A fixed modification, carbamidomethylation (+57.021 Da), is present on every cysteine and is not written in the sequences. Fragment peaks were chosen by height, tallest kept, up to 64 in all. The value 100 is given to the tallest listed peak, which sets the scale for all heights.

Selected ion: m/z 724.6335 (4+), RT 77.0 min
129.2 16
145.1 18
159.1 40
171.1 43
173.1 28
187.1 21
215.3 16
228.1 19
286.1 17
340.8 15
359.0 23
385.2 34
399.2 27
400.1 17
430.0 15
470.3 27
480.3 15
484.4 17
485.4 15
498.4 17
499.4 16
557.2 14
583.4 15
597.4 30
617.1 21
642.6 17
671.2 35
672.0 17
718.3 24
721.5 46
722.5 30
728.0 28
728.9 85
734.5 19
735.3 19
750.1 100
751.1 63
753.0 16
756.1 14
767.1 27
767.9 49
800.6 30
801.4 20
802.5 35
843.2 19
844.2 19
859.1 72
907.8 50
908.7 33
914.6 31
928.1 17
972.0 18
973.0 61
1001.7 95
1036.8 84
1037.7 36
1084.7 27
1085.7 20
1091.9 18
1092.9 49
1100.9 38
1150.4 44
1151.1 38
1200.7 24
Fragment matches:
- y3 +ALR, 359.0
- y7^2, 430.0
- y9 +PE, 1084.7
- y13^2, 721.5
- y14^2 +G, 750.1
- y15^2 +W, 843.2
- y16^2 +E, 907.8
- y17^2 +E, 972.0
- y18^2 +E, 1036.8
- y19^2 +Q, 1100.9
- y20^2 +V, 1150.4
- y20^3, 767.1
- b2 +LG, 171.1
- b4 +LD, 399.2
- b5 +V, 498.4
- b6 +V, 597.4
- b13^2, 728.0
- b5-18, 480.3
- y4-18 or a5, 470.3
- y11^2 or y17-18^3, 642.6
- imm. W, 159.1
- y9+i, 1085.7
Suggested sequence: LGLDVVVQEEEWGTGAKPEKIEEALR
Confidence: 0.99
Modifications: none
Molecular formula: C128H207N33O43
Calculated mass: 2894.5026 Da
Error: +0.8 ppm
Matched intensity: 38%
Backbone bonds with an ion: 14 of 25
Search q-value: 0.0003
Neutral mass: 2894.505 Da

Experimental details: The analysed material came from Methylorubrum extorquens PA1. Sample conditions: strain: PA1; material: bacterial cells. For digestion, trypsin was used. Spectra were acquired by HCD fragmentation; the instrument was Orbitrap Fusion. Expect fragment mass errors of up to 0.5 m/z.